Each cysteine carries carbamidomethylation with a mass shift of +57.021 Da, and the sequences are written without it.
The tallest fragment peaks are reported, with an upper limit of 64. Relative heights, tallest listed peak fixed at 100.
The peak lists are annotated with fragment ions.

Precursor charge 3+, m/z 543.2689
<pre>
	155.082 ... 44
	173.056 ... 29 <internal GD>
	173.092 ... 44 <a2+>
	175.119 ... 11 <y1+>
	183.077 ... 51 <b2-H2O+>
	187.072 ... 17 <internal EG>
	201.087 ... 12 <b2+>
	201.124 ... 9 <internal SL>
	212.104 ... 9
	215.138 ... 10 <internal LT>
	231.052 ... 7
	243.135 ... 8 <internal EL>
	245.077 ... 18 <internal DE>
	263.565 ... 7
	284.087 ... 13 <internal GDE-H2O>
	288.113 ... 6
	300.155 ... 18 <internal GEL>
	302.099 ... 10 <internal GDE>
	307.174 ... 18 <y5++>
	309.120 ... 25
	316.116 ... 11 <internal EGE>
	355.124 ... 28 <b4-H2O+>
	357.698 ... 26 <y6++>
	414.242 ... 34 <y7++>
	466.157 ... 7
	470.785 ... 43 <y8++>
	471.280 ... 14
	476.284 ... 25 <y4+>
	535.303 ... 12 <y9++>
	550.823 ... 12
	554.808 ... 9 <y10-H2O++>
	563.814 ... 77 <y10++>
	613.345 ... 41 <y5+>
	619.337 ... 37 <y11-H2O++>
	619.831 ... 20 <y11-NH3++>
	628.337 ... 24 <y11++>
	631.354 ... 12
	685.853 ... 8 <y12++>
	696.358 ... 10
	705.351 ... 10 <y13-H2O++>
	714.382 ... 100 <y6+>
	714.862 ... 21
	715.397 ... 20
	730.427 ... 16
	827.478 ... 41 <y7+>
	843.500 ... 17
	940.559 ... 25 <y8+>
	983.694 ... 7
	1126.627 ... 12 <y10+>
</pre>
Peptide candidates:
1) EAGDEGELLTHSLTR (99%)
PTMs: none | Formula: C67H110N20O27 | Monoisotopic mass: 1626.7849 Da | Matched intensity: 79% | Protein: Spectrin beta chain (RvY_10260-1, A0A1D1VL71) | Location: 577-591 | Protein's organism: Ramazzottius varieornatus | Observed mass: 1626.785 Da | Residues the ladder does not order: E1-A2, S12-T14

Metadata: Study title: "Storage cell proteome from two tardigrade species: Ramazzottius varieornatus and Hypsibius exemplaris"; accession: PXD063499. The study covers Ramazzottius varieornatus and Hypsibius exemplaris. Protease: trypsin. Spectra were acquired by HCD fragmentation; the instrument was Orbitrap Exploris 480.